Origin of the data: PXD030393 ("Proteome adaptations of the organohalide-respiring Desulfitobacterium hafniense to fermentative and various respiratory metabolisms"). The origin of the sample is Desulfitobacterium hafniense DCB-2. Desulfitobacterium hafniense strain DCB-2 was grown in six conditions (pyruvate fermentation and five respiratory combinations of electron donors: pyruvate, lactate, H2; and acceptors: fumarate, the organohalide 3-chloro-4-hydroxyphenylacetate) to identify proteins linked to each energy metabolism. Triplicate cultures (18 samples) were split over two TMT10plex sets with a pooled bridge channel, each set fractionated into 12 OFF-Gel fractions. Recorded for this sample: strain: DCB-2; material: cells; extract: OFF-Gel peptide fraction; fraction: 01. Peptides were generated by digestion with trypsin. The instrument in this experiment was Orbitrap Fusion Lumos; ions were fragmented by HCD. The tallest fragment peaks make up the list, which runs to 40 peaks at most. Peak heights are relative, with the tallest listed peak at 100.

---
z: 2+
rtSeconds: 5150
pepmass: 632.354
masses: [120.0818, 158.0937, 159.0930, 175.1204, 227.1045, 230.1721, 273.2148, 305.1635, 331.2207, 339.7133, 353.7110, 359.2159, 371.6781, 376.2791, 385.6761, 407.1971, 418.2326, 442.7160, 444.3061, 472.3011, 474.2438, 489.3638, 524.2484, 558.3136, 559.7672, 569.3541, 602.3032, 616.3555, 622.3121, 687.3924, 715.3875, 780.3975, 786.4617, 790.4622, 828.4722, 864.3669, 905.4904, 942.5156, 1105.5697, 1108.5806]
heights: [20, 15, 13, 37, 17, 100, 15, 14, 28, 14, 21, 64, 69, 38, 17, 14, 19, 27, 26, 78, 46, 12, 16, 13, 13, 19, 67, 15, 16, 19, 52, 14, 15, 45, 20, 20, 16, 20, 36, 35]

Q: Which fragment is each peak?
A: 175.1204 is y1, 790.4622 is y6, 905.4904 is y7, 359.2159 is b1, 474.2438 is b2, 602.3032 is b3, 715.3875 is b4, 828.4722 is b5, 942.5156 is b6, 158.0937 is y1-NH3, 305.1635 is y2-NH3, 331.2207 is a1, 687.3924 is a4, 120.0818 is immonium F, 230.1721 is whole tag

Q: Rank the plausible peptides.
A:
  [TMT6plex]-EDQLLNFR - 0.99

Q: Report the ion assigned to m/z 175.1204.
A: The peak at m/z 175.1204 is y1: the last residue (R), charge 1+.

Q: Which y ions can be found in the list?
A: y1, y6 and y7.

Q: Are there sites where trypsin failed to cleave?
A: None were missed.